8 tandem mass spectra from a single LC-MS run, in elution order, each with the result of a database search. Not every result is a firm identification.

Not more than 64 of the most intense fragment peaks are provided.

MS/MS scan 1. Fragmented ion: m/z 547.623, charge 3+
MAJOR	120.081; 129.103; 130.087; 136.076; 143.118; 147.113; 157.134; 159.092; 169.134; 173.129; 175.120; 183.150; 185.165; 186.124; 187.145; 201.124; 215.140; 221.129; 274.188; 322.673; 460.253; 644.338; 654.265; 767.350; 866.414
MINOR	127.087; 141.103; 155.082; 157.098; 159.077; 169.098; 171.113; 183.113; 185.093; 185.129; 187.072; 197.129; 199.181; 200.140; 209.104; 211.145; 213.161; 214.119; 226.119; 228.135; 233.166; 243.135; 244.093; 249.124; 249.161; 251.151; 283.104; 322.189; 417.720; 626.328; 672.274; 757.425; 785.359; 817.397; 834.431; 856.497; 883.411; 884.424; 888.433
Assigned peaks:
* 175.120 = y1+ +R
* 274.188 = y2+ +V
* 460.253 = y4+ +GE
* 644.338 = y6+ +PS
* 322.673 = y6++
* 757.425 = y7+ +L
* 856.497 = y8+ +V
* 187.072 = b2+ +EG
* 672.274 = b6+
* 785.359 = b7+ +I
* 884.424 = b8+ +V
* 626.328 = y6-H2O+
* 283.104 = b3-H2O+
* 654.265 = b6-H2O+
* 767.350 = b7-H2O+
* 866.414 = b8-H2O+
* 159.077 = a2+
* 157.098 = internal-PS-CO
* 183.150 = internal-LP-CO
* 185.093 = internal-PS
* 185.165 = internal-IV-CO
* 209.104 = internal-AH
* 211.145 = internal-LP
* 213.161 = internal-IV
* 251.151 = internal-HI
* 322.189 = internal-AHI
* 136.076 = Y immonium
Sequence: EGNYAHIVLPSGEVR (confidence 0.99)
Modified residues: none; Matched intensity: 49%; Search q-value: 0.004

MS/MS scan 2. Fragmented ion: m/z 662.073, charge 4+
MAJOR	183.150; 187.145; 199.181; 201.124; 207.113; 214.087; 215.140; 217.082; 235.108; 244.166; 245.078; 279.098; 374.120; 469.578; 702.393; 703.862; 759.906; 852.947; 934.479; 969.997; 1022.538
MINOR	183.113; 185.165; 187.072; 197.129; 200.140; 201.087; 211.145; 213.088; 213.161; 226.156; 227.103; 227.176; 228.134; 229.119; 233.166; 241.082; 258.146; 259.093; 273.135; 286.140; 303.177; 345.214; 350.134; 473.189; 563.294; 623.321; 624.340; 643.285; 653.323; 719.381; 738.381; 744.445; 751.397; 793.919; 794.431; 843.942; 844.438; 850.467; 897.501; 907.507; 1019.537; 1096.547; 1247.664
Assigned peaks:
* 244.166 = y2+ +PK
* 345.214 = y3+ +T
* 702.393 = y12++
* 759.906 = y13++ +N(deam)
* 852.947 = y14++ +W
* 934.479 = y15++ +Y
* 623.321 = y15+++
* 969.997 = y16++ +A
* 1019.537 = y17++ +V
* 235.108 = b2+ +AY
* 350.134 = b3+ +D
* 226.156 = y2-H2O+
* 751.397 = y13-NH3++
* 843.942 = y14-H2O++
* 844.438 = y14-NH3++
* 207.113 = a2+
* 374.120 = internal-DEE
* 473.189 = internal-DEEV
Sequence: AYDEEVAYWN(deam)HNDRPLIVNTPK (confidence 0.80); or AYDEEVAYWNHNDRPLIVN(deam)TPK (confidence 0.05)

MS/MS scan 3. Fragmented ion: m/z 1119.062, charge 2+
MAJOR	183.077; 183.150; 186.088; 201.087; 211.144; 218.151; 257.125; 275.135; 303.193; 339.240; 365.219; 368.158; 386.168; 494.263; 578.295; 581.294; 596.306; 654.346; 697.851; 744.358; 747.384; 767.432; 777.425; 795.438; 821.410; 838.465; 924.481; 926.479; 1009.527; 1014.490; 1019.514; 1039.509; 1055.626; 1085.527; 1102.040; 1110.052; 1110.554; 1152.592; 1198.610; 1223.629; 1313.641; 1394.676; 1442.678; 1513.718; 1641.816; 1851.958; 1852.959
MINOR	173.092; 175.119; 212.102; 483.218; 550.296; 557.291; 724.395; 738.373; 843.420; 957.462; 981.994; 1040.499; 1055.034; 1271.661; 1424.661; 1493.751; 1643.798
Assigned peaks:
* 218.151 = y2+ +AK
* 365.219 = y3+ +F
* 494.263 = y4+ +E
* 581.294 = y5+ +S
* 744.358 = y6+ +Y
* 843.420 = y7+ +V
* 957.462 = y8+ +N
* 1014.490 = y9+ +G
* 1085.527 = y10+ +A
* 1198.610 = y11+ +I
* 1313.641 = y12+ +D
* 1442.678 = y13+ +E
* 1513.718 = y14+ +A
* 1641.816 = y15+ +K
* 821.410 = y15++
* 1851.958 = y17+ +PI
* 926.479 = y17++
* 186.088 = b2+ +AN
* 257.125 = b3+ +A
* 386.168 = b4+ +E
* 483.218 = b5+ +P
* 596.306 = b6+ +I
* 724.395 = b7+ +K
* 795.438 = b8+ +A
* 924.481 = b9+ +E
* 1039.509 = b10+ +D
* 1152.592 = b11+ +I
* 1223.629 = b12+ +A
* 697.851 = b14++ +GN
* 1493.751 = b15+ +V
* 747.384 = b15++
* 1424.661 = y13-H2O+
* 981.994 = y18-H2O++
* 368.158 = b4-H2O+
* 578.295 = b6-H2O+
* 777.425 = b8-H2O+
* 738.373 = b15-H2O++
* 1110.052 = p-H2O++
* 1110.554 = p-NH3++
* 173.092 = internal-AE-CO
* 183.077 = internal-AE-H2O
* 183.150 = internal-PI-CO
* 201.087 = internal-AE
* 211.144 = internal-PI
* 339.240 = internal-PIK
* 654.346 = internal-PIKAED
* 1852.959 = y17+ iso1
Sequence: ANAEPIKAEDIAGNVYSEFAK (confidence 0.99)
Modified residues: none; Matched intensity: 86%; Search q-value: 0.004

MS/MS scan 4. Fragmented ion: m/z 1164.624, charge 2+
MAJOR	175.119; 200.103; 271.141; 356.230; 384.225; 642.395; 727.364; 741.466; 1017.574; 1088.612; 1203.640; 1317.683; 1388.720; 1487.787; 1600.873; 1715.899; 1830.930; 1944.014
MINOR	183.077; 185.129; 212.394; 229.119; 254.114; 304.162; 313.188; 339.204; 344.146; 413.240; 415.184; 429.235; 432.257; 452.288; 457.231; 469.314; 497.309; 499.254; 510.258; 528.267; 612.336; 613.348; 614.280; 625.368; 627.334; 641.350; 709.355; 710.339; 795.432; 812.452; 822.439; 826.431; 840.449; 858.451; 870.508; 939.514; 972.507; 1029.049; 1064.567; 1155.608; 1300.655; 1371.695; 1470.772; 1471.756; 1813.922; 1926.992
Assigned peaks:
* 175.119 = y1+ +R
* 304.162 = y2+ +E
* 432.257 = y3+ +K
* 642.395 = y5+ +PI
* 741.466 = y6+ +V
* 870.508 = y7+ +E
* 1017.574 = y8+ +F
* 1088.612 = y9+ +A
* 1203.640 = y10+ +D
* 1317.683 = y11+ +N
* 1388.720 = y12+ +A
* 1487.787 = y13+ +V
* 1600.873 = y14+ +I
* 1715.899 = y15+ +D
* 858.451 = y15++
* 1830.930 = y16+ +D
* 1944.014 = y17+ +L
* 972.507 = y17++
* 1029.049 = y18++ +I
* 1064.567 = y19++ +A
* 200.103 = b2+ +AQ
* 271.141 = b3+ +A
* 384.225 = b4+ +I
* 497.309 = b5+ +L
* 612.336 = b6+ +D
* 727.364 = b7+ +D
* 840.449 = b8+ +I
* 939.514 = b9+ +V
* 625.368 = y5-NH3+
* 1300.655 = y11-NH3+
* 1371.695 = y12-NH3+
* 1470.772 = y13-NH3+
* 1926.992 = y17-NH3+
* 183.077 = b2-NH3+
* 254.114 = b3-NH3+
* 709.355 = b7-H2O+
* 710.339 = b7-NH3+
* 822.439 = b8-H2O+
* 356.230 = a4+
* 469.314 = a5+
* 812.452 = a8+
* 1155.608 = p-NH3++
* 185.129 = internal-AI
* 229.119 = internal-LD
* 313.188 = internal-QAI
* 344.146 = internal-LDD
* 413.240 = internal-AILD
* 457.231 = internal-ILDD
Sequence: AQAILDDIVANDAFEVPIKER selected as M+1 (confidence 0.99)
Modified residues: none; Matched intensity: 91%; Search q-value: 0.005

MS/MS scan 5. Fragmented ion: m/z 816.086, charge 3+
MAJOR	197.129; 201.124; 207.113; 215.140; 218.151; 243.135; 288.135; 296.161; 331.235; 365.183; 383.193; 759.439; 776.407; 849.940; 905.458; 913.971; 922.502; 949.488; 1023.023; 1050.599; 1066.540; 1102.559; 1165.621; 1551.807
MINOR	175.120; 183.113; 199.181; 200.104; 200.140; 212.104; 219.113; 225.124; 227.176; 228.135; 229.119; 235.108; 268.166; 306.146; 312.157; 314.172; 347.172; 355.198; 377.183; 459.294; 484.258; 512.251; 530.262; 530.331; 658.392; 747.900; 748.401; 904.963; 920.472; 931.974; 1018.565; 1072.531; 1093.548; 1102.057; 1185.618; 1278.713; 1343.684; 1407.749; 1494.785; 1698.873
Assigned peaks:
* 922.502 = y8+
* 1050.599 = y9+ +K
* 1165.621 = y10+ +D
* 1278.713 = y11+ +L
* 1407.749 = y12+ +E
* 1494.785 = y13+ +S
* 747.900 = y13++
* 1551.807 = y14+ +G
* 776.407 = y14++
* 1698.873 = y15+ +F
* 849.940 = y15++
* 913.971 = y16++ +Q
* 949.488 = y17++ +A
* 1023.023 = y18++ +F
* 1066.540 = y19++ +S
* 1102.057 = y20++ +A
* 243.135 = b2+ +EL
* 314.172 = b3+ +A
* 904.963 = y16-H2O++
* 1093.548 = y20-NH3++
* 225.124 = b2-H2O+
* 296.161 = b3-H2O+
* 383.193 = b4-H2O+
* 530.262 = b5-H2O+
* 215.140 = a2+
* 183.113 = internal-LS-H2O
* 200.104 = internal-AQ
* 201.124 = internal-LS
* 207.113 = internal-SF-CO
* 219.113 = internal-FA
* 229.119 = internal-LD
* 235.108 = internal-SF
* 288.135 = internal-ASF-H2O
* 306.146 = internal-ASF
* 347.172 = internal-FAQ
* 377.183 = internal-FTQ
* 748.401 = y13++ iso1
* 905.458 = y16-H2O++ iso1
* 1102.559 = y20++ iso1
Sequence: ELASFAQFGSELDKFTQAQLSK selected as M+1 (confidence 0.99)
Modified residues: none; Matched intensity: 72%; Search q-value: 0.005

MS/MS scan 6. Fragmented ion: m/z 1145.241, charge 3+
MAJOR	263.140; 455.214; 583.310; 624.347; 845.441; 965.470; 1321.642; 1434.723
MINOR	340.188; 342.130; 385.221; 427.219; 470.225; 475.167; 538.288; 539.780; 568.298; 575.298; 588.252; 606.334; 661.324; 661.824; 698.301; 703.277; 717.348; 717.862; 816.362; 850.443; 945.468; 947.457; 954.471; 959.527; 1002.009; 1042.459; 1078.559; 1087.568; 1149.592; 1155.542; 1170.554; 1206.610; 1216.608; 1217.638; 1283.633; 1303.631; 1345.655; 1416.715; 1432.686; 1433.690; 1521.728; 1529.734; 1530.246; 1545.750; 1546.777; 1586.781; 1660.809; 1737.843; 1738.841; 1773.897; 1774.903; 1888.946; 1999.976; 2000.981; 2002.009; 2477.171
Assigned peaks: -
Sequence: no peptide assigned

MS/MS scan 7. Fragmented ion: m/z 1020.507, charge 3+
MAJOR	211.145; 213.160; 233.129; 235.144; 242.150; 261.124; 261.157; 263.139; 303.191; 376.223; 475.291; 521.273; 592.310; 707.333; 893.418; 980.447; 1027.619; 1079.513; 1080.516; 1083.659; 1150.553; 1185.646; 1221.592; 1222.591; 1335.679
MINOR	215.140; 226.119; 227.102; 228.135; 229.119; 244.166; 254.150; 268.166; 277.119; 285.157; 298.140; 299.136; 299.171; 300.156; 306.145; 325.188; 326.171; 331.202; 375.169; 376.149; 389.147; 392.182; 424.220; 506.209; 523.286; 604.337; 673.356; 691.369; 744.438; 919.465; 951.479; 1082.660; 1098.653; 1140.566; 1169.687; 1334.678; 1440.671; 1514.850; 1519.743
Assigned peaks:
* 261.157 = y2+ +NK
* 424.220 = y3+ +Y
* 521.273 = y4+ +P
* 592.310 = y5+ +A
* 707.333 = y6+ +D
* 893.418 = y7+ +W
* 980.447 = y8+ +S
* 1079.513 = y9+ +V
* 213.160 = b2+ +LV
* 285.157 = internal-VGQ
* 299.171 = internal-GQL
* 375.169 = internal-PYN
* 389.147 = internal-SWD
* 506.209 = internal-PYMN
* 1080.516 = y9+ iso1
Sequence: LVFVESPYMNWGVGQLASVSWDAPYNK selected as M+2 (confidence 0.85)
Modified residues: none; Matched intensity: 36%

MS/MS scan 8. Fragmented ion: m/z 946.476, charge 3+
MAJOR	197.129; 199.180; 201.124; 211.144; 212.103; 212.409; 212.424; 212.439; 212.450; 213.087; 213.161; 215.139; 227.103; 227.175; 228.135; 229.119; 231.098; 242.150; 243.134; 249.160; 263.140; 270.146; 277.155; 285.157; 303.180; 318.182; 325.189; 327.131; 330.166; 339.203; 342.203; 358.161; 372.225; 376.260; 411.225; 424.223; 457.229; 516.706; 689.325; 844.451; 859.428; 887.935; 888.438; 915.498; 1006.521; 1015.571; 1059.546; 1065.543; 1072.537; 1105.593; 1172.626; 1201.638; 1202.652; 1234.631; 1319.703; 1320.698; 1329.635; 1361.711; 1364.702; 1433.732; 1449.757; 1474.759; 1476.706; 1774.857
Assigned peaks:
* 689.325 = y5+
* 859.428 = y7+ +GL
* 1059.546 = y9+ +LS
* 1172.626 = y10+ +I
* 1319.703 = y11+ +F
* 1774.857 = y15+
* 887.935 = y15++
* 229.119 = b2+ +EV
* 358.161 = b3+ +E
* 457.229 = b4+ +V
* 201.124 = a2+
* 330.166 = a3+
* 327.131 = internal-DPN
* 342.203 = internal-EVL
* 888.438 = y15++ iso1
* 1320.698 = y11+ iso1
Sequence: EVEVLYLTDPNDEFILSGLHEFEK selected as M+1 (confidence 0.85)
Modified residues: none; Matched intensity: 33%; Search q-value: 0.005

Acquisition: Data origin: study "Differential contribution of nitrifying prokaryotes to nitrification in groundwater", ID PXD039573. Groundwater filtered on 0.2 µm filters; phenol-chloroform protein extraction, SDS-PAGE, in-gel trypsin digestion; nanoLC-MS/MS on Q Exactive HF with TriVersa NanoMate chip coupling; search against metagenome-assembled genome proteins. Sample details: material: groundwater filter biomass (0.2 µm); setting: karstic carbonate rock aquifer groundwater; extract: phenol-chloroform protein extract, in-gel tryptic digest. Cleaved with trypsin. Fragmentation by HCD; spectra measured on Q Exactive HF.